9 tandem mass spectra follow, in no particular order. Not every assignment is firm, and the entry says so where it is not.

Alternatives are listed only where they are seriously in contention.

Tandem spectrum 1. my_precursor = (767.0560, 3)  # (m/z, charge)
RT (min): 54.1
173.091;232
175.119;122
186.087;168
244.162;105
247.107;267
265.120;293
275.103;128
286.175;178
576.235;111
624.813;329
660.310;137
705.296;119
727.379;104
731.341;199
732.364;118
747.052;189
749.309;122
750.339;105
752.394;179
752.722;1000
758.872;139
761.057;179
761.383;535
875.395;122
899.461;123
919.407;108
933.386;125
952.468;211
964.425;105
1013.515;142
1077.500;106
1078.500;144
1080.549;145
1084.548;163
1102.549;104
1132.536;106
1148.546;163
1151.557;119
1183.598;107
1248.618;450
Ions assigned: 1248.62 [y11+]; 624.81 [y11++]; 952.47 [y8+]; 752.39 [y6+]; 1080.55 [y9+]; 758.87 [y14-H2O++]; 1151.56 [y10+]
Proposed peptide: WKEYRGQTPAQAETNYLNK via the M+2 peak
Assignment confidence: 70%

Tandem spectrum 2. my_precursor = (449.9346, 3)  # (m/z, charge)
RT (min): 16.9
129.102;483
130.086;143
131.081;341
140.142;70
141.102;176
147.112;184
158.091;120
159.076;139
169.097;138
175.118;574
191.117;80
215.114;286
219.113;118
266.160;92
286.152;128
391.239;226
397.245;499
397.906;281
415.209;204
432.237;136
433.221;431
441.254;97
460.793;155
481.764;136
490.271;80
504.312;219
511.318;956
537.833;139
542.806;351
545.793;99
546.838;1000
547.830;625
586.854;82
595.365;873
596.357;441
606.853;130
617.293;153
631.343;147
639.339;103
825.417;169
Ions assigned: 546.84 [y10++]; 511.32 [y9++]; 595.37 [y11++]; 175.12 [y1+]; 397.25 [y11+++]; 131.08 [a2+]; 141.10 [internal-AP-CO]; 460.79 [y8++]; 159.08 [b2+]; 537.83 [y10-H2O++]; 169.10 [internal-AP]; 158.09 [y1-NH3+]; 586.85 [y11-NH3++]
Proposed peptide: SAPATGGVK[+42.0470]KPHR
Assignment confidence: 20%
Also possible: SAPATGGVKK[+42.0470]PHR (20%)

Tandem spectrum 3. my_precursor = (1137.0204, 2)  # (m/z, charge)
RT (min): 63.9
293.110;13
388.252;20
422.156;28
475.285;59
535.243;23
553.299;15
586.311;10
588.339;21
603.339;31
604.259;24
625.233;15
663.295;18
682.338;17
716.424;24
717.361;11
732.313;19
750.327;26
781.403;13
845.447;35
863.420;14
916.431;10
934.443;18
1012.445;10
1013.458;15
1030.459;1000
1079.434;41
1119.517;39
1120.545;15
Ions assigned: 682.34 [y5+]; 553.30 [y4+]; 1120.55 [y9-NH3+]; 781.40 [y6+]
Proposed peptide: TSQNSELN[+0.9840]NM[+15.9949]QDLVEDYKK
Assignment confidence: 15%
Also possible: TSQNSELNN[+0.9840]M[+15.9949]QDLVEDYKK (10%); TSQN[+0.9840]SELNNM[+15.9949]QDLVEDYKK (10%); TSQ[+0.9840]NSELNNM[+15.9949]QDLVEDYKK (10%)

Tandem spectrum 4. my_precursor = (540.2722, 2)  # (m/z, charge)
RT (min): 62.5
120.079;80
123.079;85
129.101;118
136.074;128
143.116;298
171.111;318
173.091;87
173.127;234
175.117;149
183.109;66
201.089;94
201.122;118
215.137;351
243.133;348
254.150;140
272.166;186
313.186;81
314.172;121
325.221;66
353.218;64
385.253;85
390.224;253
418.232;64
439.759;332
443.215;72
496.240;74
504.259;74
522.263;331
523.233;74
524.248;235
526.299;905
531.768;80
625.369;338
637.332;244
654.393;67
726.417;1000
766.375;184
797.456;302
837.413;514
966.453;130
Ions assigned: 837.41 [y8+]; 215.14 [a2+]; 243.13 [b2+]; 637.33 [y6+]; 524.25 [y5+]; 766.38 [y7+]; 966.45 [y9+]; 314.17 [b3+]; 443.22 [b4+]
Proposed peptide: LEAELAAHEP
Assignment confidence: 99%
Backbone bonds with an ion: 5 of 9
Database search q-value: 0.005
Organism: Homo sapiens
Order not fixed by the main ion series: A6-P10

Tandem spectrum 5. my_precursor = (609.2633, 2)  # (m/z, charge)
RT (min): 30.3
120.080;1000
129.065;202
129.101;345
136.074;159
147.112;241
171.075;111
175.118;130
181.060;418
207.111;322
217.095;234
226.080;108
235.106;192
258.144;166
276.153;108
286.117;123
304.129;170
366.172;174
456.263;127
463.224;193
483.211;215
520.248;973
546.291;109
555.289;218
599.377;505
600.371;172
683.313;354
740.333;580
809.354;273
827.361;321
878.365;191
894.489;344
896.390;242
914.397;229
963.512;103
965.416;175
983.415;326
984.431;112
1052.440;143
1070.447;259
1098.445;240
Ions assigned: 120.08 [imm F]; 520.25 [y6+]; 740.33 [y8+]; 683.31 [y7+]; 983.42 [y11+]; 207.11 [a2+]; 827.36 [y9+]; 809.35 [y9-H2O+]; 1070.45 [y12+]; 896.39 [y10-H2O+]; 217.10 [b2-H2O+]; 914.40 [y10+]; 483.21 [y11-H2O++]; 463.22 [y5+]; 235.11 [b2+]; 965.42 [y11-H2O+]; 304.13 [b3+]; 136.07 [imm Y]; 1052.44 [y12-H2O+]; 175.12 [y1+]; 286.12 [b3-H2O+]
Proposed peptide: FSS[-18.0106]SSGYGGGSSR
Assignment confidence: 75%
Also possible: FSSS[-18.0106]SGYGGGSSR (10%)
Organism: Homo sapiens

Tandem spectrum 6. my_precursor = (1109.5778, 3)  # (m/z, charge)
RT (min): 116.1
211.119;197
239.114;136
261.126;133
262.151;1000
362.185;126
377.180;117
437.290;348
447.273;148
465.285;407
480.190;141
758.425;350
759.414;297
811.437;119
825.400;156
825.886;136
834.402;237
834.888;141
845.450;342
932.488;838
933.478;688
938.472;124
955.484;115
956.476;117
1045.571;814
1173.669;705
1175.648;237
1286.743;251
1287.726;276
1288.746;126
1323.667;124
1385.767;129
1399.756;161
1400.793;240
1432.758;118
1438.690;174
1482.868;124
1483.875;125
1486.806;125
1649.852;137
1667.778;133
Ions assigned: 262.15 [y2+]; 932.49 [y9+]; 1045.57 [y10+]; 1173.67 [y11+]; 465.29 [b4+]; 758.43 [y7+]; 437.29 [a4+]; 845.45 [y8+]; 1286.74 [y12+]; 834.40 [b15++]; 211.12 [internal-TH-CO]; 1438.69 [b13+]; 825.40 [b15-H2O++]; 447.27 [b4-H2O+]; 239.11 [internal-TH]; 825.89 [b15-NH3++]; 1667.78 [b15+]; 261.13 [internal-IM[+15.9949]]; 1483.88 [y14-CH4SO+ 13C]; 1482.87 [y14-CH4SO+]; 1323.67 [b12+]; 938.47 [b8+]
Proposed peptide: IITHPNFN[+0.9840]GNTLDNDIM[+15.9949]LIKLSSPATLNSR
Assignment confidence: 75%
Also possible: IITHPN[+0.9840]FNGNTLDNDIM[+15.9949]LIKLSSPATLNSR (5%)
Organism: Sus scrofa

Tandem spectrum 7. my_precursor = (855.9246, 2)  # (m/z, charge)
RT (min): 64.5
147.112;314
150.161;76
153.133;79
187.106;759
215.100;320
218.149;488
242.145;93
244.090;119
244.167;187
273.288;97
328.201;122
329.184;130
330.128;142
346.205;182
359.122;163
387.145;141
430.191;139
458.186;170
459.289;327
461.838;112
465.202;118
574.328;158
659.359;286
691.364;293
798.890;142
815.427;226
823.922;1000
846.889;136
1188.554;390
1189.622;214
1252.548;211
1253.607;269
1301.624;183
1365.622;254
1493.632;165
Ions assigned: 187.11 [a2+]; 218.15 [y2+]; 459.29 [y4+]; 215.10 [b2+]; 147.11 [y1+]; 691.36 [y12++]; 1365.62 [b12+]; 1252.55 [b11+]; 346.21 [y3+]; 458.19 [b5+]; 574.33 [y5+]; 330.13 [b3+]; 387.15 [b4+]; 430.19 [a5+]; 329.18 [y3-NH3+]; 244.09 [internal-DGA]
Proposed peptide: DVDGAYMTK[+57.0215]VDLQAK
Assignment confidence: 40%
Also possible: DVDGAYM[+57.0215]TKVDLQAK (25%)

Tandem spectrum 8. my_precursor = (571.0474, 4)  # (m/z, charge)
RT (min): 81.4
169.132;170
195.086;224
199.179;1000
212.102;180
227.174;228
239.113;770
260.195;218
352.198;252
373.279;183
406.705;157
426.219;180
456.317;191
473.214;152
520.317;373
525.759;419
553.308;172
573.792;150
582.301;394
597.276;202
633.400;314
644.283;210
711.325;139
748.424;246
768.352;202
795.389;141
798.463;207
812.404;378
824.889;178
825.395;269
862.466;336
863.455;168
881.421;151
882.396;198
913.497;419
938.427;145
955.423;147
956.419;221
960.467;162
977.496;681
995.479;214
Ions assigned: 199.18 [a2+]; 977.50 [y8+]; 913.50 [y8-CH4SO+]; 812.40 [y14++]; 520.32 [y4+]; 862.47 [y7+]; 633.40 [y5+]; 825.40 [b15++ 13C]; 748.42 [y6+]; 227.17 [b2+]; 260.20 [y2+]; 798.46 [y7-CH4SO+]; 456.32 [y4-CH4SO+]; 373.28 [y3+]; 212.10 [internal-PN]; 824.89 [b15++]; 960.47 [y8-NH3+]; 473.21 [internal-PNFN]; 881.42 [b16++]
Proposed peptide: IIT[-18.0106]HPNFNGNTLDNDIM[+15.9949]LIK
Assignment confidence: 20%
Also possible: IITHPNFNGNT[-18.0106]LDNDIM[+15.9949]LIK (15%)

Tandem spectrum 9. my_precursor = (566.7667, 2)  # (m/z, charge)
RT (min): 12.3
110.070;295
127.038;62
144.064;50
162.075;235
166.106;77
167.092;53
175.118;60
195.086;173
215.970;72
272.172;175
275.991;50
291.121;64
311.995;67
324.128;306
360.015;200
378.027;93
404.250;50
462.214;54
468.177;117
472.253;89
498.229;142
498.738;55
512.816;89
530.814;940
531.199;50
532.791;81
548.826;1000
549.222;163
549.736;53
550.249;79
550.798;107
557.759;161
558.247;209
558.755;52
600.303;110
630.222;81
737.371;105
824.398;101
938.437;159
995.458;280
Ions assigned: 110.07 [imm H]; 995.46 [y9+]; 558.25 [precursor-NH3++]; 272.17 [y2+]; 195.09 [b2+]; 557.76 [precursor-H2O++]; 938.44 [y8+]; 498.23 [y9++]; 600.30 [y5+]; 737.37 [y6+]; 824.40 [y7+]; 472.25 [y4+]; 291.12 [b3-H2O+]; 175.12 [y1+]; 167.09 [a2+]
Proposed peptide: HGNSHQGE[+14.0157]PR
Assignment confidence: 85%
Backbone bonds with an ion: 8 of 9
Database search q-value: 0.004
Organism: Homo sapiens
Order not fixed by the main ion series: G7-E8

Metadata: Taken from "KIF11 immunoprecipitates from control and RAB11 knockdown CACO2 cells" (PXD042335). Sample organism: Homo sapiens. The study maps proteins associated with the motor protein KIF11 in intestinal epithelial Caco2 cells with or without RAB11 knockdown. KIF11 was immunoprecipitated from control and RAB11 knockdown cells, and no-antibody immunoprecipitations served as background controls. Conditions of this sample: strain: Caco2; material: cell lysate immunoprecipitate. The sample was digested using trypsin. The fragmentation method was HCD, and the measurements were made on Q Exactive HF.